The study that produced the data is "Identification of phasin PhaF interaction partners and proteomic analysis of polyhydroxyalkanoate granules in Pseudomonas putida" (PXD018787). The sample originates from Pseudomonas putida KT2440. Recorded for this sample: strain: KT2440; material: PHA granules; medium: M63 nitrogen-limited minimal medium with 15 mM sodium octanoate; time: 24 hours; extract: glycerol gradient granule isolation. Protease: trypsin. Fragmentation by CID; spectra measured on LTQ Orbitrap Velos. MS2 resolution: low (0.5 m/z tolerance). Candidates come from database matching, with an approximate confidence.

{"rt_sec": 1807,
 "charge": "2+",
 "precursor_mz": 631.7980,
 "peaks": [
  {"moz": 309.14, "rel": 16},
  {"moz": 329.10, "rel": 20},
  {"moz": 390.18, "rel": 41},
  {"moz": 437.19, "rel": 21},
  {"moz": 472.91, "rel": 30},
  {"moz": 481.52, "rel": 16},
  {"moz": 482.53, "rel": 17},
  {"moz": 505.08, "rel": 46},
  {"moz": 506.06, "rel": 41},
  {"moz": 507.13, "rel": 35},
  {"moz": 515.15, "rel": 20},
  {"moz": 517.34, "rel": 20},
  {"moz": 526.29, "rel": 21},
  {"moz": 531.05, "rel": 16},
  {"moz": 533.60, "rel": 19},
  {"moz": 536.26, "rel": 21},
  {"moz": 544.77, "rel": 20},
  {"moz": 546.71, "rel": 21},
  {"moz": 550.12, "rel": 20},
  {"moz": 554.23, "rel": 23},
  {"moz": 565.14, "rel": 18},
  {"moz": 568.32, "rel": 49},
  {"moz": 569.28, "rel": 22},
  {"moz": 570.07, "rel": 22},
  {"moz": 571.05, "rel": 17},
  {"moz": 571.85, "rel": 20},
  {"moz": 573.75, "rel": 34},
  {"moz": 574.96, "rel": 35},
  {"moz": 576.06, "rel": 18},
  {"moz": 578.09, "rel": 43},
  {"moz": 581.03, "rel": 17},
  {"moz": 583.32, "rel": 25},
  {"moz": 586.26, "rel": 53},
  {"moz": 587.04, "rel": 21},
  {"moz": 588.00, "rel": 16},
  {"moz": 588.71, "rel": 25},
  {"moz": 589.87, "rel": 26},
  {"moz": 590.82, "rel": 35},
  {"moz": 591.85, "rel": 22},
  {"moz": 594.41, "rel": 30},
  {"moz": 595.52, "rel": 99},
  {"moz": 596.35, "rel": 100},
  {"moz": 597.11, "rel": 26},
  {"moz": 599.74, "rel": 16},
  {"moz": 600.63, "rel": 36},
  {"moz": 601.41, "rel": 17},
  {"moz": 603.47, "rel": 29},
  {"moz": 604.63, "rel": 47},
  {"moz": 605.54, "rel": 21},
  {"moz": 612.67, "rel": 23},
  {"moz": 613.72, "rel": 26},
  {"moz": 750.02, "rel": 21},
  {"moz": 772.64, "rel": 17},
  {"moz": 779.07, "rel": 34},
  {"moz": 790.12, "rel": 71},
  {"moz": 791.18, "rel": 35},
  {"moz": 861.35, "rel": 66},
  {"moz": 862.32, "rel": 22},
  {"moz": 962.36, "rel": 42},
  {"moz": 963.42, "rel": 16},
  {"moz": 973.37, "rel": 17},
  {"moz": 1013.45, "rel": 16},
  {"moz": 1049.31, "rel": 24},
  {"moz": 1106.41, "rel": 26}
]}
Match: GVGSTAD[+57.0215]LDQSR [toss-up, 50%] / GVGSTADLD[+57.0215]QSR [long shot, 15%]
Positional isomers that this scan does not fully resolve.
Observed mass: 1261.581 Da
Peak assignments (top candidate):
390.18,y3
505.08,y4
603.47,y11++
790.12,y6
791.18,y6 iso1
861.35,y7
862.32,y7 iso1
962.36,y8
963.42,y8 iso1
1049.31,y9
1106.41,y10